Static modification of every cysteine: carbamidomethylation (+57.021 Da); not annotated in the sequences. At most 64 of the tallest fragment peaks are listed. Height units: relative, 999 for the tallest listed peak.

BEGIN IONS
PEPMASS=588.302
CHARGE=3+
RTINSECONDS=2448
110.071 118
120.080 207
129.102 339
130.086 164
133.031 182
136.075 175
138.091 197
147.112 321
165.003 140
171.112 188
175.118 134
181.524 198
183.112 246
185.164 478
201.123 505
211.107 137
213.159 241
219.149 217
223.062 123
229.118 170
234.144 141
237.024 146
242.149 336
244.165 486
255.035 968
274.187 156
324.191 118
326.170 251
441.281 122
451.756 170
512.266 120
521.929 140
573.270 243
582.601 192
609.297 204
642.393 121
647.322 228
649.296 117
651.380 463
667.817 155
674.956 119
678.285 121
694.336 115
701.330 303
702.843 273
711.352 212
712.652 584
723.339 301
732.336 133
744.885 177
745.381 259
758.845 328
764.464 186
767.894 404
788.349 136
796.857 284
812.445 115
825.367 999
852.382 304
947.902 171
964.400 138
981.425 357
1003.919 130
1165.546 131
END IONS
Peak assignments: [(120.080, "imm F"), (129.102, "y1-H2O"), (130.086, "y1-NH3"), (147.112, "y1"), (201.123, "a2"), (211.107, "b2-H2O"), (229.118, "b2"), (234.144, "y2"), (324.191, "b3-H2O"), (441.281, "internal LQKA"), (512.266, "b9-NH3²⁺"), (609.297, "y5"), (647.322, "y11²⁺"), (651.380, "b6-H2O"), (702.843, "y12-NH3²⁺"), (711.352, "y12²⁺"), (723.339, "y6"), (764.464, "b7-H2O"), (767.894, "y13²⁺"), (852.382, "y7"), (964.400, "y8-NH3"), (981.425, "y8"), (1165.546, "y10")]
Proposed sequence: EVLQKAIEENNNFSK, medium or EVLQKALEENNNFSK, very low

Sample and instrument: The sample comes from Homo sapiens. Conditions of this sample: strain: K562; material: whole cells; treatment: in vivo crosslinking with DSBSO; dose: 2 mM DSBSO; extract: DBCO bead affinity enrichment of crosslinked peptides, size exclusion fractionation; fraction: SEC fraction 10. The peptides come from proteins digested with trypsin. MS2 spectra: HCD, acquired on Orbitrap Eclipse.